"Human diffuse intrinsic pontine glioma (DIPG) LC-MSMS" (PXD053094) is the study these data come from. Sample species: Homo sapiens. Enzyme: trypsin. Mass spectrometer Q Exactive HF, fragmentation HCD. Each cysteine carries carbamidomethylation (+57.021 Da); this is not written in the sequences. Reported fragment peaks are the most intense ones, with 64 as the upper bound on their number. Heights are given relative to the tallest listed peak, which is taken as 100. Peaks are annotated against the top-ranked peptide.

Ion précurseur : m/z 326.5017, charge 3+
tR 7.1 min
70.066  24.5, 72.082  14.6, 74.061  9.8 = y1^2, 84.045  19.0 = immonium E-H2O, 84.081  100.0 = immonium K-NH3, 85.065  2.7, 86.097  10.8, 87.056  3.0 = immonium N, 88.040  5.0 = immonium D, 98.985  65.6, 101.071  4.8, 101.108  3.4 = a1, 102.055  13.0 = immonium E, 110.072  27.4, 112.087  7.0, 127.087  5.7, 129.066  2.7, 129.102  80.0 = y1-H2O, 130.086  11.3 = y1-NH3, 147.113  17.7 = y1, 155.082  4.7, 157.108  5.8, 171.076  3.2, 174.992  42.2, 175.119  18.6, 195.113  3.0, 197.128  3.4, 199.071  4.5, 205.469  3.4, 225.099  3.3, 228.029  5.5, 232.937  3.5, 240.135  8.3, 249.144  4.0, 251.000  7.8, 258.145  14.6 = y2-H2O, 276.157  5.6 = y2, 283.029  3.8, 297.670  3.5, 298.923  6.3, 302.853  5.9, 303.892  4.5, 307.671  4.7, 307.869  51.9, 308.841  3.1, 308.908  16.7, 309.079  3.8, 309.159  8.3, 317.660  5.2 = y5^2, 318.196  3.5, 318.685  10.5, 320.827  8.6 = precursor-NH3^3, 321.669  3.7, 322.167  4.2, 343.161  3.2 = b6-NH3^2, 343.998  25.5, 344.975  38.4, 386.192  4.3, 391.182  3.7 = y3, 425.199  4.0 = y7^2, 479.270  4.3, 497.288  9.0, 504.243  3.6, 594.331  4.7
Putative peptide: KTNDKDEK (90%)
Modified residues: none
Theoretical neutral mass: 976.4825 Da
Precursor mass error: +0.7 ppm
Intensity explained: 38%
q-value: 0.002
Protein: Serrate RNA effector molecule homolog (SRRT, Q9BXP5)
Protein positions: 301-308
Taxon: Homo sapiens